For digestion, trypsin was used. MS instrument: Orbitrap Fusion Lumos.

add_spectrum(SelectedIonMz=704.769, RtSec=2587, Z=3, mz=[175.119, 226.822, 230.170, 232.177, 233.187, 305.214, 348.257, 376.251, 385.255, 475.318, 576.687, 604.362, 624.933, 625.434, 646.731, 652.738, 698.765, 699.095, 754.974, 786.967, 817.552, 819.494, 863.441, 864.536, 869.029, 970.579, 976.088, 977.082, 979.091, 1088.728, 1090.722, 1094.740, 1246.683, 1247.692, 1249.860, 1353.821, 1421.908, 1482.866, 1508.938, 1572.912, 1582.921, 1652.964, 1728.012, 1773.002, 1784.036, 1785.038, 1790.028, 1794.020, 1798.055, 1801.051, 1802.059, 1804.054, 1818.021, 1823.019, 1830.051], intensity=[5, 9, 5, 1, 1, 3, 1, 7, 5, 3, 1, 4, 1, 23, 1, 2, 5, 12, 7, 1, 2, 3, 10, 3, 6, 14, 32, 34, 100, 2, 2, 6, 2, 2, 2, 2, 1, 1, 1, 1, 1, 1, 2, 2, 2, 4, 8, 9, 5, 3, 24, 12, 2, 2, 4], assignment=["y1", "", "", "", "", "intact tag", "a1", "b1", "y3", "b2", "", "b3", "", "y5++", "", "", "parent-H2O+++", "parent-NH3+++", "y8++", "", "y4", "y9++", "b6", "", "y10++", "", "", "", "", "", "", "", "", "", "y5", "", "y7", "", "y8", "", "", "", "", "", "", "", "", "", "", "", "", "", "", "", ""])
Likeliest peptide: [+304.2071]-AVESGDK[+304.2071]K[+304.2071]PLR [0.99]
Elemental formula: C75[13C]21H165N19[15N]6O26; Intensity explained: 25%; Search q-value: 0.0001; Observed mass: 2111.285 Da; Stretches of unproven order: G5-D6, P9-L10